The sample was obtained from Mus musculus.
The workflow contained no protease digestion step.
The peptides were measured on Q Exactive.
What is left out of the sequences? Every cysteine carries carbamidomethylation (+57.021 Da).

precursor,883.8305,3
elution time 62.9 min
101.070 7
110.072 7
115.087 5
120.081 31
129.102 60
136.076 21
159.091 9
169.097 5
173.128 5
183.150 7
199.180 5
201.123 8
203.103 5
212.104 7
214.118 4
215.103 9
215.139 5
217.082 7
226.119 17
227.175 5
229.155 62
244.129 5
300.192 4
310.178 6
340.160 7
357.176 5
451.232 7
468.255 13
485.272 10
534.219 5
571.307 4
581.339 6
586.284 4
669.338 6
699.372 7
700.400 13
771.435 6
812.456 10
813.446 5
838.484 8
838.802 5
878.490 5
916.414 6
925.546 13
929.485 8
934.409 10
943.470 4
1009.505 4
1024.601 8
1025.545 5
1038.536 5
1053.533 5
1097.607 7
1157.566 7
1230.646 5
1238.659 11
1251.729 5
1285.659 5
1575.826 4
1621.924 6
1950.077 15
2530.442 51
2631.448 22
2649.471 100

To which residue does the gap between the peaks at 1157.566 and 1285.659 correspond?
Gap of 128.093 observed, consistent with residue mass 128.095 for lysine (K).

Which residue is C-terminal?
The residue is threonine (T).

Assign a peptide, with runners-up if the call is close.
(+42.01)-ATLKDQLIVNLLKEEQAPQNKIT, probability 0.99

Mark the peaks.
2649.471 → precursor
2530.442 → b22
1950.077 → b17
468.255 → int PQNK
925.546 → b8
700.400 → y6
812.456 → b7
485.272 → int LKDQ
215.103 → b2
1024.601 → b9
1157.566 → y10
699.372 → b6
1097.607 → y19 2+
101.070 → Q immonium
340.160 → int PQN
771.435 → y7
310.178 → b3-H2O
581.339 → int PQNKI
1621.924 → b14
215.139 → y2-H2O
1251.729 → b11
813.446 → y14 2+
357.176 → int DQL
1285.659 → y11
300.192 → a3
571.307 → b5

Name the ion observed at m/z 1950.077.
The peak at m/z 1950.077 is assigned to b17, which represents the first 17 residues (ATLKDQLIVNLLKEEQA), charge 1+.